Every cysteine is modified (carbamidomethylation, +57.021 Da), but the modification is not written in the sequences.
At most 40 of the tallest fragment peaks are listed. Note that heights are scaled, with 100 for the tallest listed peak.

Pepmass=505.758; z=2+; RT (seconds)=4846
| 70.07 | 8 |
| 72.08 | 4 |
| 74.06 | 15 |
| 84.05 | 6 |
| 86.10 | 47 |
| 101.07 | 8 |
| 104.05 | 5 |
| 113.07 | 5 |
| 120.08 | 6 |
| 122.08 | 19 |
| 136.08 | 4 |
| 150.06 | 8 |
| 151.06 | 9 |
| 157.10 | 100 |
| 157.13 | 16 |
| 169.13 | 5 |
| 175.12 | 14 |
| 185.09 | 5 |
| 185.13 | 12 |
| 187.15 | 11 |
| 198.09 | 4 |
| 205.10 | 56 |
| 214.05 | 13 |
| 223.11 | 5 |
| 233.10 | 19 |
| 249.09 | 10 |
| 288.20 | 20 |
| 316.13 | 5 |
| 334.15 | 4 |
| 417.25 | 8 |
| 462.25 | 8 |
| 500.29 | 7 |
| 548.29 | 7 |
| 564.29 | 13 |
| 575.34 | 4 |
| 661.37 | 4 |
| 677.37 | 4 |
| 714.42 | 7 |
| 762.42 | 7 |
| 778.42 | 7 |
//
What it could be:
#1 TMTLM(ox)EIR	99%
Mods: oxidation on M5
Chemical formula: C41H75N11O14S2
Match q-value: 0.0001
Protein: Putative vitellogenin-1 (A0A4D5RGV6)
Protein positions: 290-297
Measured neutral mass: 1009.501 Da
Order taken from the database: T1-M2
Identified fragments:
74.06	a1
84.05	immonium E-H2O
86.10	immonium L/I
104.05	immonium M
175.12	y1
205.10	a2
233.10	b2
288.20	y2
316.13	b3-H2O
334.15	b3
417.25	y3
500.29	y4-CH4SO
564.29	y4
677.37	y5
714.42	y6-CH4SO
778.42	y6

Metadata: The study's record names Ixodes scapularis and Oryctolagus cuniculus. The sample: extract: urea protein extract, trypsin digest. The protein sample was treated with trypsin for digestion. The instrument in this experiment was Q Exactive HF.